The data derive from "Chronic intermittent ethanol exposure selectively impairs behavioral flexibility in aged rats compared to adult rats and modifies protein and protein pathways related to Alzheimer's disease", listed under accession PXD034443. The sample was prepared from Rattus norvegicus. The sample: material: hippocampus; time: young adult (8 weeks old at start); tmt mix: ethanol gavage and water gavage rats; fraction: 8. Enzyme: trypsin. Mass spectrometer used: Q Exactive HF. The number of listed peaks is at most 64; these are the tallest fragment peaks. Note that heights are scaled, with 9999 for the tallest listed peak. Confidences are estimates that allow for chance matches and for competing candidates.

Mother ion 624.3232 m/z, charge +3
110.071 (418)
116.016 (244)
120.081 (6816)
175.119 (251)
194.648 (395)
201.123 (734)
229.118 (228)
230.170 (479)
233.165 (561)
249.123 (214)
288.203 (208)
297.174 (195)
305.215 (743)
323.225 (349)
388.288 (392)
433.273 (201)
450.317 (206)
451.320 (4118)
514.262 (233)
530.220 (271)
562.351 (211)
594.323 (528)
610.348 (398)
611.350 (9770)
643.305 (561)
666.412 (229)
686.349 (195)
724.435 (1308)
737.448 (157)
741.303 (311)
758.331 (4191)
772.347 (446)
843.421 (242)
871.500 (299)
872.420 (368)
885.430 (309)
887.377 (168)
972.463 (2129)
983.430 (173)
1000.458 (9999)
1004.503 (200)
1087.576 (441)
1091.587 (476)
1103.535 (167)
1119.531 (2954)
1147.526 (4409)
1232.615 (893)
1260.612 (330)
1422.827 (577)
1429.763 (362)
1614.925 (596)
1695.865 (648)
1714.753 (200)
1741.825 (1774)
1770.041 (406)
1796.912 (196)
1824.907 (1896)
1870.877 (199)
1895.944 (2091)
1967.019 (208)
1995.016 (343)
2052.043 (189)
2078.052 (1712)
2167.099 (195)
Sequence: DIEREDIEFIC(cam)K(tmtpro)
Est. probability: 0.99
PTMs: carbamidomethylation on C11 and a TMTpro tag on K12; Monoisotopic mass: 1869.9467 Da; Cleavages seen: 8 of 11; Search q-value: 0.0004
Peaks accounted for:
451.32: y1
611.35: y2
724.44: y3
871.50: y4
229.12: b2
514.26: b4
643.31: b5
758.33: b6
1000.46: b8
1147.53: b9
1260.61: b10
594.32: y2-NH3
249.12: b4-NH3++
741.30: b6-NH3
983.43: b8-NH3
201.12: a2
972.46: a8
1119.53: a9
1232.62: a10
530.22: ERED internal
120.08: Imm-F
305.22: tag ion